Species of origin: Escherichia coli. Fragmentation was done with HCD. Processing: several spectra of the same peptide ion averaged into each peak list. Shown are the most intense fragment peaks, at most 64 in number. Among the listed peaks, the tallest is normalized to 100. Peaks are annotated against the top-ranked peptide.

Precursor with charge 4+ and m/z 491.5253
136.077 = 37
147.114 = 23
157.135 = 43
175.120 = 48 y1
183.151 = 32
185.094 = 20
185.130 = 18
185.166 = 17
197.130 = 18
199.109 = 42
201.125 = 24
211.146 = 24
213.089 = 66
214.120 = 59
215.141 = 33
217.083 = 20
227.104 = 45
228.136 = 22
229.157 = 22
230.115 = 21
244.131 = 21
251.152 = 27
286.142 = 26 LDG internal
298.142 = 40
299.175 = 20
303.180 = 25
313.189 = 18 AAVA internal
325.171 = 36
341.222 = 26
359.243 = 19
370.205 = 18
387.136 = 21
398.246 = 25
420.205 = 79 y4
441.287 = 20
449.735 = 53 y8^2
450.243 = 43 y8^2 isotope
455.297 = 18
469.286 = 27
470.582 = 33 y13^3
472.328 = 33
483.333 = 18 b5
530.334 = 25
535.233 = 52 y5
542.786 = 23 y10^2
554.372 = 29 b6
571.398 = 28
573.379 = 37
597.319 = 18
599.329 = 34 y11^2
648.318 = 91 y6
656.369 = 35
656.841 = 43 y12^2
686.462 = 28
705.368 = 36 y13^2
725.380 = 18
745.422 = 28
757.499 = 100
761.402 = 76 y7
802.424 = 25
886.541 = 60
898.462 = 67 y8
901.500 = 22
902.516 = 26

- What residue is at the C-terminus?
  R = arginine.

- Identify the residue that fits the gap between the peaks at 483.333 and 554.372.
  Subtraction gives 71.039, which matches the residue mass of alanine (A) (71.037).

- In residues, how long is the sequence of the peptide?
  Its length is 19 residues.

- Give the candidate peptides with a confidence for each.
    IKAAVAPDLSVHLLDGMGR - secure

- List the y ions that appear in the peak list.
  y1, y4, y5, y6, y7, y8, y10, y11, y12 and y13.

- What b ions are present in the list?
  b5 and b6.

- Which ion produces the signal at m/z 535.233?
  The identity of the m/z 535.233 peak is y5: the last 5 residues (DGMGR), charge 1+.